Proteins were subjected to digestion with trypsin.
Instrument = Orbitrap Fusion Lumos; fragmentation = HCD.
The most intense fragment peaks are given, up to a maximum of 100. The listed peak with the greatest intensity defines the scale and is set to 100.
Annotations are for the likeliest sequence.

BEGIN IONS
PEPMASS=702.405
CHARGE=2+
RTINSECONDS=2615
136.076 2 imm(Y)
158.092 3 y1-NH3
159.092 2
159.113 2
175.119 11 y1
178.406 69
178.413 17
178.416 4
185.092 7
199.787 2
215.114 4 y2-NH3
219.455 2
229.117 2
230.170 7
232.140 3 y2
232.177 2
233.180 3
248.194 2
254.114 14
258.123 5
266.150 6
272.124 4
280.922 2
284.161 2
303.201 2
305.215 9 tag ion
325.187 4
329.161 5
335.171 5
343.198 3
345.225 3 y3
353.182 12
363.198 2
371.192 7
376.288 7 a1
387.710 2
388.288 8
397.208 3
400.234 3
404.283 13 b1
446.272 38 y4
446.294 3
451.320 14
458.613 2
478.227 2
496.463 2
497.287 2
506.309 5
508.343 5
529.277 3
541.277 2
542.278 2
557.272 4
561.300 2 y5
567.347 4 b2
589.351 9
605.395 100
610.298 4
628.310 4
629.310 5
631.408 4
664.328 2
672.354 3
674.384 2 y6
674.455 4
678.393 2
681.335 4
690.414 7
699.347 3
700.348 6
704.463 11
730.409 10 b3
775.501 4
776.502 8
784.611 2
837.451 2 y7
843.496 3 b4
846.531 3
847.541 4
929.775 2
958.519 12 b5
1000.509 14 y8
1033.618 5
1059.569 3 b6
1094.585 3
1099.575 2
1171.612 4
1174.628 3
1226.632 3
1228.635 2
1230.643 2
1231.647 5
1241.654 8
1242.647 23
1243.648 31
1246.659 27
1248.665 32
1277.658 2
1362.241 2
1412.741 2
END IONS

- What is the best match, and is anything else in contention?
  [+304.2071]-VYYIDTLGR
Confidence: 90%

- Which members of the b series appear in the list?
  b1, b2, b3, b4, b5 and b6.

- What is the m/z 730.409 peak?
  m/z 730.409 is assigned as b3, that is, the first 3 residues (VYY), charge 1+.

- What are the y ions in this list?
  y1, y2, y3, y4, y5, y6, y7 and y8.

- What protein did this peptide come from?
  NudC domain-containing protein 1 (NUDCD1, Q96RS6), residues 75 to 83.